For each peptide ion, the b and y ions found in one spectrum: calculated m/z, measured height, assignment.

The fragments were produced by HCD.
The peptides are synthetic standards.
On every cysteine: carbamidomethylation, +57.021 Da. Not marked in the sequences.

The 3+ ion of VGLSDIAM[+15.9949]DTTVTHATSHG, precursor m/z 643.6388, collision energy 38
472.22 = 100 <y5>, 609.27 = 96 <y6>, 157.10 = 95 <b2>, 710.32 = 88 <y7>
213.10 = 76 <y2>, 300.13 = 69 <y3>, 809.39 = 54 <y8>, 401.18 = 53 <y4>
910.44 = 51 <y9>, 1126.51 = 44 <y11>, 270.18 = 41 <b3>, 672.80 = 31 <y13²⁺>
506.25 = 27 <y10²⁺>, 1011.49 = 25 <y10>, 455.72 = 24 <y9²⁺>, 637.28 = 22 <y12²⁺>
355.66 = 22 <y7²⁺>

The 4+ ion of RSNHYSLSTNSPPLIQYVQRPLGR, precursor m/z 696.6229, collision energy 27
768.95 = 100 <y13²⁺>, 720.43 = 56 <y12²⁺>, 512.97 = 55 <y13³⁺>, 373.17 = 34 <b6²⁺>
869.49 = 33 <y15²⁺>, 624.29 = 32 <b11²⁺>, 812.47 = 32 <y14²⁺>, 963.53 = 28 <y17²⁺>
495.24 = 21 <b4>, 580.78 = 18 <b10²⁺>, 473.23 = 18 <b8²⁺>, 920.02 = 16 <y16²⁺>
429.71 = 15 <b7²⁺>, 858.42 = 10 <b7>, 329.66 = 10 <b5²⁺>, 1063.59 = 10 <y19²⁺>
1020.07 = 7 <y18²⁺>, 658.31 = 6 <b5>, 1247.58 = 6 <b11>, 480.62 = 6 <y12³⁺>
745.34 = 6 <b6>, 248.12 = 5 <b4²⁺>, 671.90 = 4 <y11²⁺>, 672.82 = 4 <b12²⁺>
523.75 = 4 <b9²⁺>, 1160.54 = 3 <b10>, 175.12 = 3 <y1>, 945.45 = 3 <b8>
558.82 = 3 <y9²⁺>, 615.36 = 3 <y10²⁺>, 541.98 = 2 <y14³⁺>, 851.45 = 2 <b22³⁺>
1046.50 = 2 <b9>, 358.18 = 2 <b3>, 729.37 = 1 <b19³⁺>, 721.34 = 1 <b13²⁺>
1029.52 = 1 <b18²⁺>, 442.28 = 1 <y4>, 1145.12 = 1 <y20²⁺>

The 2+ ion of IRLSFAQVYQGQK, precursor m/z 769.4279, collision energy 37
816.47 = 100 <b7>, 915.54 = 70 <b8>, 332.19 = 49 <y3>, 147.11 = 40 <y1>
1078.60 = 38 <b9>, 688.41 = 31 <b6>, 1206.66 = 28 <b10>, 1263.68 = 26 <b11>
623.31 = 25 <y5>, 460.25 = 14 <y4>, 617.38 = 12 <b5>, 408.74 = 11 <b7²⁺>
270.19 = 9 <b2>, 1391.74 = 8 <b12>, 344.71 = 7 <b6²⁺>, 275.17 = 7 <y2>
722.38 = 7 <y6>, 470.31 = 7 <b4>, 921.48 = 6 <y8>, 458.27 = 5 <b8²⁺>
1155.58 = 5 <y10>, 383.28 = 4 <b3>, 850.44 = 3 <y7>, 1068.55 = 3 <y9>
1268.66 = 2 <y11>, 632.35 = 2 <b11²⁺>

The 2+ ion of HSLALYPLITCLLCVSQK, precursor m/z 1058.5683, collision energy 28
685.37 = 100 <b6>, 1431.77 = 89 <y12>, 522.30 = 58 <b5>, 409.22 = 28 <b4>
225.10 = 25 <b2>, 1594.83 = 20 <y13>, 1108.55 = 17 <y9>, 1008.59 = 15 <b9>
362.20 = 14 <y3>, 338.18 = 10 <b3>, 734.39 = 8 <y6>, 621.30 = 5 <y5>
1221.63 = 4 <y10>, 1007.50 = 3 <y8>, 275.17 = 3 <y2>, 461.27 = 3 <y4>

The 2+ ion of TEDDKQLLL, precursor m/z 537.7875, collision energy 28
830.39 = 100 <b7>, 231.10 = 49 <b2>, 844.48 = 43 <y7>, 717.30 = 34 <b6>
132.10 = 29 <y1>, 245.19 = 29 <y2>, 943.47 = 26 <b8>, 415.70 = 21 <b7²⁺>
589.25 = 10 <b5>, 472.24 = 8 <b8²⁺>, 359.16 = 7 <b6²⁺>, 346.12 = 6 <b3>
729.45 = 6 <y6>, 461.15 = 5 <b4>, 973.52 = 4 <y8>, 614.42 = 3 <y5>
486.33 = 2 <y4>, 358.27 = 1 <y3>

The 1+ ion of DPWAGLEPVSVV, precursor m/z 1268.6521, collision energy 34
640.31 = 100 <b6>, 527.22 = 97 <b5>, 500.31 = 96 <y5>, 769.35 = 95 <b7>
399.17 = 92 <b3>, 470.20 = 80 <b4>, 213.09 = 21 <b2>, 304.19 = 18 <y3>
629.35 = 8 <y6>, 217.15 = 4 <y2>, 866.40 = 4 <b8>, 403.26 = 3 <y4>
965.47 = 2 <b9>, 118.09 = 2 <y1>

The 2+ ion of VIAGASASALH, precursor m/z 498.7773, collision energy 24
784.39 = 100 <y9>, 213.16 = 60 <b2>, 713.36 = 25 <y8>, 585.30 = 15 <y6>
284.20 = 12 <b3>, 499.29 = 10 <b6>, 392.70 = 7 <y9²⁺>, 449.24 = 7 <y10²⁺>
498.27 = 7 <y5>, 656.34 = 6 <y7>, 156.08 = 4 <y1>, 427.23 = 4 <y4>
412.26 = 4 <b5>, 341.22 = 3 <b4>, 269.16 = 2 <y2>, 897.48 = 2 <y10>
340.20 = 2 <y3>, 328.67 = 1 <y7²⁺>, 570.32 = 1 <b7>, 357.18 = 1 <y8²⁺>
728.39 = 1 <b9>, 293.15 = 1 <y6²⁺>, 841.48 = 1 <b10>

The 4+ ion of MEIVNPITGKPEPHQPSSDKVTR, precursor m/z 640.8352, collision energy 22
767.42 = 100 <y21³⁺>, 261.09 = 49 <b2>, 729.72 = 44 <y20³⁺>, 810.43 = 39 <y22³⁺>
696.70 = 31 <y19³⁺>, 658.68 = 23 <y18³⁺>, 626.33 = 20 <y11²⁺>, 626.33 = 20 <y17³⁺>
374.17 = 17 <b3>, 889.47 = 12 <y8>, 739.37 = 10 <y13²⁺>, 557.96 = 10 <b15³⁺>
882.46 = 6 <y16²⁺>, 587.29 = 5 <b5>, 445.24 = 5 <y8²⁺>, 473.24 = 5 <b4>
987.52 = 4 <y18²⁺>, 655.34 = 3 <b12²⁺>, 772.40 = 3 <b14²⁺>, 762.39 = 3 <b21³⁺>
1044.55 = 2 <y19²⁺>

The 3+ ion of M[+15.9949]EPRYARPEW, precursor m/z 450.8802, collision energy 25
537.78 = 100 <y8²⁺>, 205.10 = 25 <y1>, 602.30 = 15 <y9²⁺>, 573.77 = 6 <b9²⁺>
277.09 = 4 <b2>, 587.29 = 2 <y4>, 431.19 = 2 <y3>, 334.14 = 2 <y2>
821.39 = 2 <y6>, 658.33 = 2 <y5>, 460.72 = 2 <b7²⁺>, 489.25 = 1 <y7²⁺>

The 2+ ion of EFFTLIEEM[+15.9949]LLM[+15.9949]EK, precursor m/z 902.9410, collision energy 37
277.12 = 100 <b2>, 423.19 = 89 <y3>, 536.27 = 43 <y4>, 424.19 = 24 <b3>
1054.48 = 21 <y8>, 649.36 = 20 <y5>, 276.16 = 19 <y2>, 525.23 = 17 <b4>
1167.56 = 17 <y9>, 147.11 = 14 <y1>, 796.39 = 12 <y6>, 925.44 = 11 <y7>
638.32 = 7 <b5>, 1280.65 = 5 <y10>, 1381.70 = 3 <y11>, 1009.49 = 1 <b8>
751.40 = 1 <b6>

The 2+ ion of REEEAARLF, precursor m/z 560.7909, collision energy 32
421.71 = 100 <b7²⁺>, 544.24 = 28 <b4>, 577.35 = 26 <y5>, 615.27 = 26 <b5>
964.47 = 25 <y8>, 478.25 = 21 <b8²⁺>, 835.43 = 21 <y7>, 686.31 = 21 <b6>
166.09 = 20 <y1>, 706.39 = 17 <y6>, 415.19 = 16 <b3>, 279.17 = 15 <y2>
286.15 = 8 <b2>, 343.66 = 5 <b6²⁺>, 506.31 = 4 <y4>, 308.14 = 2 <b5²⁺>
435.27 = 2 <y3>

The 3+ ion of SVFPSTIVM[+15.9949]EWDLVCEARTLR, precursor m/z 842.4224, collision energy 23
1096.55 = 100 <y18²⁺>, 1170.08 = 20 <y19²⁺>, 187.11 = 19 <b2>, 897.44 = 16 <y14²⁺>
1048.02 = 15 <y17²⁺>, 334.18 = 11 <b3>, 953.98 = 9 <y15²⁺>, 774.39 = 8 <y12²⁺>
1004.50 = 8 <y16²⁺>, 847.90 = 7 <y13²⁺>, 175.12 = 4 <y1>, 732.39 = 3 <b7>
288.20 = 2 <y2>, 559.31 = 2 <y9²⁺>